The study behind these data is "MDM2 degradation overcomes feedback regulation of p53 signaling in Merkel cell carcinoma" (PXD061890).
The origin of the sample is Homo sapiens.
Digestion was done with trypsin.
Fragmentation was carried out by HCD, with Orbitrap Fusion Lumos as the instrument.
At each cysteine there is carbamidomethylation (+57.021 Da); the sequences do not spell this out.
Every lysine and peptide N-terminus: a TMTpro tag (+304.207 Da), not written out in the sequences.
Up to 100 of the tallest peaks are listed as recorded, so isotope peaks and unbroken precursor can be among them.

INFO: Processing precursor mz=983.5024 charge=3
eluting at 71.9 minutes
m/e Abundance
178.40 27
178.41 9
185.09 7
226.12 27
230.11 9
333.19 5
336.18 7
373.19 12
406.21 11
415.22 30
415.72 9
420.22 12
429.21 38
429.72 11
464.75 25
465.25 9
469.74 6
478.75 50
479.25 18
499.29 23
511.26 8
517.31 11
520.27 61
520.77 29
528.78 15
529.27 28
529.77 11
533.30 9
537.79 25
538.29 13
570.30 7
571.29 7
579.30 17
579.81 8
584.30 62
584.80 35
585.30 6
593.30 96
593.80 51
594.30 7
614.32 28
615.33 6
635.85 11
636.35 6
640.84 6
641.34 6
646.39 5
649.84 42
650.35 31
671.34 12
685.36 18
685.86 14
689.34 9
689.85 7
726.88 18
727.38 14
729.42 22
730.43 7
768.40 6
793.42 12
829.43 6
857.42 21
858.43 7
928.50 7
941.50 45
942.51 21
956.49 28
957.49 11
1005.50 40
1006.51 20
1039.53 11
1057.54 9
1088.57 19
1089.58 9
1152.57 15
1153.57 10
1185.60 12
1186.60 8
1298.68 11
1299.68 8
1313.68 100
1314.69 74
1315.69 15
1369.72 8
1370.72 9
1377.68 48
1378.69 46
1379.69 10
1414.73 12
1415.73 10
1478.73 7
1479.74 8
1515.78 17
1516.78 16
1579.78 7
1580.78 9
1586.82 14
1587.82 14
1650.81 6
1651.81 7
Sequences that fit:
#1 GHN(+0.98)GWVTQIATTPQFPDM(+15.99)ILSASR, 99%
PTMs: deamidation on N3 and oxidation on M18
Molecular formula: C124[13C]7H203N33[15N]2O40S
Calculated monoisotopic mass: 2947.4823 Da
Mass error: +1.0 ppm
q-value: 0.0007
Source protein: Small ribosomal subunit protein RACK1 (RACK1, P63244)
Protein positions: 13-36
Organism: Homo sapiens
Measured neutral mass: 2947.485 Da
Residues whose order the peaks leave open: G1-H2, P13-Q14, P16-D17, A22-R24
Annotation:
1313.68 y12-CH4SO
593.30 b8(2+)
1314.69 y12-CH4SO isotope
584.30 b8-H2O(2+)
520.27 b7-H2O(2+)
593.80 b8(2+) isotope
478.75 b6(2+)
1377.68 y12
1378.69 y12 isotope
941.50 y9-CH4SO
649.84 b9(2+)
1005.50 y9
429.21 b5(2+)
584.80 b8-H2O(2+) isotope
650.35 b9(2+) isotope
520.77 b7-H2O(2+) isotope
529.27 b7(2+)
956.49 b6
614.32 b3
226.12 internal PQ
499.29 b2
729.42 y7-CH4SO
857.42 b5
942.51 y9-CH4SO isotope
1006.51 y9 isotope
1088.57 y10-CH4SO
685.36 b10(2+)
726.88 b11-H2O(2+)
479.25 b6(2+) isotope
1515.78 y14-CH4SO
1516.78 y14-CH4SO isotope
1152.57 y10
1315.69 y12-CH4SO 2nd isotope
1586.82 y15-CH4SO
685.86 b10(2+) isotope
727.38 b11-H2O(2+) isotope
1587.82 y15-CH4SO isotope
793.42 y7
1185.60 b8
671.34 b4
420.22 y4
1414.73 y13-CH4SO
373.19 internal PQF
529.77 b7(2+) isotope
429.72 b5(2+) isotope
957.49 b6 isotope
1298.68 b9
1039.53 b7-H2O
1379.69 y12 2nd isotope
1415.73 y13-CH4SO isotope
1153.57 y10 isotope
1370.72 b10 isotope
1089.58 y10-CH4SO isotope
230.11 internal TQ
689.34 y12(2+)
1580.78 y14 isotope
1057.54 b7
533.30 y5
1369.72 b10
1479.74 y13 isotope
1186.60 b8 isotope
1299.68 b9 isotope
1651.81 y15 isotope
1579.78 y14
689.85 y12(2+) isotope
594.30 b8(2+) 2nd isotope
336.18 b4(2+)
928.50 a6
730.43 y7-CH4SO isotope
858.43 b5 isotope
1478.73 y13
829.43 a5
1650.81 y15
641.34 b9-NH3(2+)
640.84 b9-H2O(2+)
615.33 b3 isotope
585.30 b8-H2O(2+) 2nd isotope
469.74 b6-H2O(2+)
646.39 y6
333.19 y3